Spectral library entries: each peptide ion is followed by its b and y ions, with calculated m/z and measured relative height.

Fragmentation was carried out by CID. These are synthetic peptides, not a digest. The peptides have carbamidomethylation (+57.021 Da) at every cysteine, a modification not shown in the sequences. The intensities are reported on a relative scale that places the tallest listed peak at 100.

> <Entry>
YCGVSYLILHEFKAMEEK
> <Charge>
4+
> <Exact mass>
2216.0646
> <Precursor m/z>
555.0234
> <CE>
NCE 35
[203.103]=4[y3 2+] [276.155]=31[y2]
[294.818]=7[y7 3+] [304.141]=5[y5 2+]
[324.101]=36[b2] [368.189]=5[y6 2+]
[381.123]=21[b3] [383.518]=9[y9 3+]
[405.198]=2[y3] [421.213]=15[y10 3+]
[441.723]=44[y7 2+] [458.908]=27[y11 3+]
[480.191]=40[b4] [496.602]=51[y12 3+]
[506.244]=26[y8 2+] [536.238]=86[y4]
[561.285]=3[b14 3+] [567.223]=9[b5]
[574.774]=52[y9 2+] [579.968]=33[y14 3+]
[603.802]=12[b10 2+] [607.276]=24[y5]
[612.990]=15[y15 3+] [631.316]=56[y10 2+]
[668.324]=34[b11 2+] [685.341]=94[y17 3+]
[687.858]=100[y11 2+] [690.994]=26[b17 3+]
[730.286]=47[b6] [735.371]=7[y6]
[741.858]=4[b12 2+] [744.400]=45[y12 2+]
[825.932]=14[y13 2+] [841.424]=3[b14 2+]
[843.371]=13[b7] [869.448]=60[y14 2+]
[882.439]=7[y7] [906.944]=5[b15 2+]
[918.982]=1[y15 2+] [947.493]=4[y16 2+]
[956.455]=6[b8] [1011.482]=8[y8]
[1027.508]=1[y17 2+] [1069.539]=1[b9]
[1148.541]=1[y9] [1482.709]=1[b12]

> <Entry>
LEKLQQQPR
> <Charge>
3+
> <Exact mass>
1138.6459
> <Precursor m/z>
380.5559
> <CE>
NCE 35
[136.589]=1[y2 2+] [175.119]=1[y1]
[186.118]=1[b3 2+] [243.134]=13[b2]
[264.648]=1[y4 2+] [272.172]=14[y2]
[306.689]=1[b5 2+] [328.677]=1[y5 2+]
[370.719]=5[b6 2+] [371.229]=6[b3]
[385.219]=1[y6 2+] [400.230]=7[y3]
[434.748]=4[b7 2+] [449.267]=100[y7 2+]
[483.274]=2[b8 2+] [484.313]=2[b4]
[513.788]=57[y8 2+] [528.289]=7[y4]
[612.372]=2[b5] [656.347]=1[y5]
[740.430]=1[b6] [769.432]=2[y6]
[868.489]=1[b7] [897.526]=1[y7]

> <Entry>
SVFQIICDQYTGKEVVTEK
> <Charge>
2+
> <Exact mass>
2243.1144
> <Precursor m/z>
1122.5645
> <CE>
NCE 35
[334.176]=1[b3] [377.203]=26[y3]
[462.235]=7[b4] [476.271]=24[y4]
[575.319]=39[b5] [575.340]=39[y5]
[577.309]=3[y10 2+] [641.338]=1[y11 2+]
[688.403]=16[b6] [704.383]=22[y6]
[778.867]=7[y13 2+] [832.477]=9[y7]
[835.398]=22[b14 2+] [835.409]=22[y14 2+]
[848.433]=6[b7] [884.932]=4[b15 2+]
[889.499]=31[y8] [891.951]=20[y15 2+]
[934.467]=3[b16 2+] [955.980]=22[y16 2+]
[963.460]=16[b8] [990.547]=52[y9]
[1029.514]=69[y17 2+] [1049.512]=5[b18 2+]
[1091.519]=49[b9] [1153.610]=36[y10]
[1254.582]=18[b10] [1281.668]=58[y11]
[1355.630]=10[b11] [1396.695]=49[y12]
[1412.651]=4[b12] [1540.746]=10[b13]
[1556.726]=100[y13] [1669.789]=89[b14]
[1669.810]=89[y14] [1768.857]=24[b15]
[1782.894]=14[y15] [1867.926]=35[b16]
[1910.953]=1[y16] [1968.974]=6[b17]

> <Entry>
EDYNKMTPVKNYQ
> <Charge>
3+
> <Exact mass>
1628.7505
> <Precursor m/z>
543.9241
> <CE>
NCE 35
[245.077]=3[b2] [310.140]=3[y2]
[325.643]=2[b5 2+] [326.177]=2[y5 2+]
[374.703]=100[y6 2+] [391.163]=3[b6 2+]
[408.140]=3[b3] [424.183]=16[y3]
[425.227]=10[y7 2+] [441.687]=50[b7 2+]
[490.213]=8[b8 2+] [490.747]=8[y8 2+]
[522.183]=8[b4] [552.278]=7[y4]
[554.795]=2[y9 2+] [603.795]=5[b10 2+]
[611.816]=5[y10 2+] [650.278]=3[b5]
[651.346]=9[y5] [660.816]=3[b11 2+]
[693.348]=7[y11 2+] [742.348]=23[b12 2+]
[748.399]=59[y6] [781.319]=3[b6]
[849.446]=3[y7] [882.366]=21[b7]
[980.487]=1[y8] [1078.487]=1[b9]

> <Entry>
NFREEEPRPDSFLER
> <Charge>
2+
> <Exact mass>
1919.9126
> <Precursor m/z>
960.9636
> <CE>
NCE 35
[304.162]=1[y2] [417.246]=1[y3]
[418.220]=6[b3] [432.217]=1[y7 2+]
[451.704]=1[b7 2+] [510.267]=1[y8 2+]
[529.754]=1[b8 2+] [547.262]=8[b4]
[558.793]=1[y9 2+] [564.314]=2[y4]
[623.315]=1[y10 2+] [635.794]=9[b10 2+]
[651.346]=100[y5] [676.305]=29[b5]
[679.310]=1[b11 2+] [687.836]=2[y11 2+]
[752.844]=2[b12 2+] [766.373]=2[y6]
[805.348]=76[b6] [809.386]=2[b13 2+]
[830.408]=4[y13 2+] [863.426]=9[y7]
[873.908]=87[b14 2+] [902.400]=2[b7]
[903.942]=8[y14 2+] [1019.527]=1[y8]
[1058.501]=7[b8] [1116.580]=45[y9]
[1155.554]=2[b9] [1245.622]=11[y10]
[1270.581]=55[b10] [1357.613]=4[b11]
[1374.665]=5[y11] [1503.707]=2[y12]
[1504.682]=2[b12] [1617.766]=2[b13]
[1659.808]=1[y13] [1746.808]=30[b14]

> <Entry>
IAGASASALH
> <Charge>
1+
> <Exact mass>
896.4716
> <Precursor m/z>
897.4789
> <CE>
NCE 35
[269.161]=6[y2] [313.187]=3[b4]
[340.198]=14[y3] [400.219]=3[b5]
[427.230]=29[y4] [471.256]=12[b6]
[498.267]=26[y5] [558.288]=19[b7]
[585.299]=23[y6] [629.325]=79[b8]
[656.336]=8[y7] [713.358]=49[y8]
[742.409]=100[b9] [784.395]=9[y9]

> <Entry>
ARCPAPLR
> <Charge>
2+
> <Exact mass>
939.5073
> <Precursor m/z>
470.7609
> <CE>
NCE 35
[175.119]=35[y1] [228.146]=26[b2]
[243.118]=5[b4 2+] [277.176]=3[y5 2+]
[288.203]=3[y2] [327.163]=20[b6 2+]
[357.192]=26[y6 2+] [383.705]=14[b7 2+]
[385.256]=26[y3] [388.176]=21[b3]
[435.242]=22[y7 2+] [456.293]=42[y4]
[485.229]=5[b4] [553.346]=100[y5]
[556.266]=56[b5] [653.319]=30[b6]
[713.376]=55[y6] [766.403]=74[b7]
[869.477]=1[y7]

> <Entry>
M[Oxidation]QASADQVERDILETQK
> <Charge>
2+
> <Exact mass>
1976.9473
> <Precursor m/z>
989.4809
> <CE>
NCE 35
[347.138]=12[b3] [376.219]=37[y3]
[434.170]=1[b4] [505.208]=48[b5]
[505.262]=48[y4] [566.304]=2[y9 2+]
[615.838]=15[y10 2+] [618.346]=42[y5]
[620.234]=29[b6] [624.270]=21[b11 2+]
[679.867]=31[y11 2+] [680.812]=14[b12 2+]
[731.430]=31[y6] [737.354]=19[b13 2+]
[737.381]=19[y12 2+] [748.293]=32[b7]
[772.899]=10[y13 2+] [801.875]=37[b14 2+]
[816.415]=64[y14 2+] [846.457]=14[y7]
[847.361]=17[b8] [851.934]=78[y15 2+]
[852.399]=78[b15 2+] [916.428]=50[b16 2+]
[976.404]=55[b9] [1002.558]=34[y8]
[1131.600]=29[y9] [1132.505]=33[b10]
[1230.669]=17[y10] [1247.532]=47[b11]
[1358.727]=78[y11] [1360.616]=96[b12]
[1473.700]=92[b13] [1473.754]=92[y12]
[1544.792]=12[y13] [1602.743]=100[b14]
[1631.823]=10[y14] [1702.861]=24[y15]
[1703.791]=34[b15] [1830.919]=5[y16]
[1831.849]=5[b16]

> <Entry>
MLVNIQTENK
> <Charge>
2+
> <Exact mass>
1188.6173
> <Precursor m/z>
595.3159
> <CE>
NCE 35
[366.698]=1[y6 2+] [423.719]=1[y7 2+]
[458.243]=13[b4] [529.796]=4[y9 2+]
[571.327]=30[b5] [619.305]=66[y5]
[699.386]=17[b6] [732.389]=31[y6]
[800.433]=5[b7] [846.432]=97[y7]
[929.476]=10[b8] [945.500]=100[y8]
[1043.519]=5[b9] [1058.584]=9[y9]

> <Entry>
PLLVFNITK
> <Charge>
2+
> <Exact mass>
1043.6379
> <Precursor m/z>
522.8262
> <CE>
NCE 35
[147.113]=1[y1] [211.144]=31[b2]
[248.160]=4[y2] [324.228]=24[b3]
[361.216]=2[y6 2+] [361.245]=2[y3]
[417.758]=2[y7 2+] [423.297]=16[b4]
[474.300]=2[y8 2+] [475.287]=7[y4]
[570.365]=4[b5] [622.356]=44[y5]
[684.408]=2[b6] [721.424]=46[y6]
[797.492]=4[b7] [834.508]=100[y7]
[898.540]=3[b8] [947.592]=9[y8]

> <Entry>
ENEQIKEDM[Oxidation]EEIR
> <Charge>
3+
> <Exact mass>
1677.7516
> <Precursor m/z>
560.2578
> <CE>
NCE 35
[175.119]=2[y1] [209.126]=1[y3 2+]
[244.093]=1[b2] [273.648]=1[y4 2+]
[288.203]=6[y2] [347.165]=5[y5 2+]
[373.135]=3[b3] [404.679]=5[y6 2+]
[417.246]=8[y3] [436.211]=1[b7 2+]
[469.200]=4[y7 2+] [493.725]=2[b8 2+]
[501.194]=1[b4] [533.248]=100[y8 2+]
[546.288]=15[y4] [589.790]=48[y9 2+]
[614.278]=2[b5] [631.764]=1[b10 2+]
[653.819]=21[y10 2+] [693.324]=4[y5]
[696.285]=2[b11 2+] [718.340]=14[y11 2+]
[742.373]=1[b6] [775.362]=1[y12 2+]
[808.351]=2[y6] [871.416]=1[b7]
[937.393]=2[y7] [986.443]=1[b8]

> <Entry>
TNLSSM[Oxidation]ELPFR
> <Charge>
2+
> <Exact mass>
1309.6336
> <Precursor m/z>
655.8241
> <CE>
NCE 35
[216.098]=9[b2] [322.187]=2[y2]
[329.182]=7[b3] [331.187]=1[y5 2+]
[416.214]=3[b4] [419.240]=100[y3]
[448.221]=1[y7 2+] [491.737]=1[y8 2+]
[503.246]=1[b5] [532.324]=12[y4]
[548.279]=14[y9 2+] [605.300]=2[y10 2+]
[650.281]=1[b6] [661.367]=3[y5]
[779.324]=5[b7] [808.402]=6[y6]
[892.408]=38[b8] [895.434]=15[y7]
[982.466]=31[y8] [989.461]=1[b9]
[1095.550]=13[y9] [1136.529]=3[b10]
[1209.593]=1[y10]